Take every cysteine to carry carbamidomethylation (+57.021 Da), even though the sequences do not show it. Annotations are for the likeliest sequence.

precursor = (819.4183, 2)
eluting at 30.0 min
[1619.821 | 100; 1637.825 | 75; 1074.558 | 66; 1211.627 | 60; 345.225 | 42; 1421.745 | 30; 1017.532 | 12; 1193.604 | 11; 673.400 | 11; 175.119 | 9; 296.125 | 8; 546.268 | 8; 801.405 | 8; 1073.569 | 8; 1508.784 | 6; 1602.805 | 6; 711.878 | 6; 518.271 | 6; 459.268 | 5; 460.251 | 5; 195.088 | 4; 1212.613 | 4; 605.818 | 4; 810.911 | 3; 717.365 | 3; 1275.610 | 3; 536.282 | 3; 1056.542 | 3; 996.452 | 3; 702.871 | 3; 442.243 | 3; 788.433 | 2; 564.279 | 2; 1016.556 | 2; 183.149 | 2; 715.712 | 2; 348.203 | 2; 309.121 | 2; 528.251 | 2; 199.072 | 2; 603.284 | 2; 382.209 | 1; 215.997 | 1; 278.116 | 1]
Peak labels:
mz,ion
175.119,y1
195.088,internal HG
199.072,b2-H2O
296.125,b3-H2O
348.203,internal PLH
460.251,y3
536.282,a5
546.268,b5-H2O
564.279,b5
603.284,b6-H2O
702.871,y12-NH3 2+
788.433,y6
810.911,p-NH3 2+
1017.532,y8
1056.542,y9-H2O
1074.558,y9
1193.604,y10-H2O
1211.627,y10
1275.610,b12-NH3
1421.745,y12
1508.784,y13
1637.825,p
Putative peptide: ESPLHGTQNTINK[Carbamyl]R (85%); none of these (15%)
Modified residues: carbamylation on K13
Chemical formula: C67H112N24O24
Calculated mass: 1636.8281 Da
Error: -3.7 ppm
Backbone bonds with an ion: 8 of 13
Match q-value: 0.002
Neutral mass: 1636.822 Da
Stretches of unproven order: P3-L4, T7-Q8, N9-I11, N12-K13

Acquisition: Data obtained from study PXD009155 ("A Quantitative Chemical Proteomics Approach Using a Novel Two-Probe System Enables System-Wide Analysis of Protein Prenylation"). Species in the dataset: Homo sapiens and Mus musculus. Digest: trypsin. Instrument | Q Exactive.